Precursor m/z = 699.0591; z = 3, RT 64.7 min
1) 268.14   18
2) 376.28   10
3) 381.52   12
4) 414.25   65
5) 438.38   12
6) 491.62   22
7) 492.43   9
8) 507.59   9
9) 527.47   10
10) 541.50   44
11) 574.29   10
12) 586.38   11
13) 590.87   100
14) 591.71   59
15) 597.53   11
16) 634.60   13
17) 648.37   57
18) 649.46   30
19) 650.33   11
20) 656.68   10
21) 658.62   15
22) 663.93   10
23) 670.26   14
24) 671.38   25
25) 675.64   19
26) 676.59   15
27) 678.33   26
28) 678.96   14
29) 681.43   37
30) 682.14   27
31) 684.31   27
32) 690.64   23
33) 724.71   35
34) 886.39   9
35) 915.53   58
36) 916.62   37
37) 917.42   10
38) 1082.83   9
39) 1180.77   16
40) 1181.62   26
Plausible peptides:
1) [TMT6plex]-ASPSPTDPVVPAVPIGPPPA	60%
Precursor neutral mass: 2094.155 Da
Explained peaks: 438.38 is y5, 648.37 is y7, 915.53 is y10, 541.50 is b9(2+), 1180.77 is b10, 590.87 is b10(2+), 724.71 is b13(2+), 649.46 is y7 isotope, 916.62 is y10 isotope

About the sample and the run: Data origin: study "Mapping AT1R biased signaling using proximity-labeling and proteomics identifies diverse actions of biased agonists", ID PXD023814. Sampled organism(s): Homo sapiens. Experimental condition: material: cells (streptavidin-enriched proximity-labeled proteins); genotype: doxycycline-inducible AT1R-APEX overexpression; extract: biotin-streptavidin enrichment; method: TMT multiplexed labeling, Orbitrap. The sample was digested using trypsin. Fragmentation was carried out by CID. Low-resolution MS/MS; allow 0.5 m/z on fragment masses.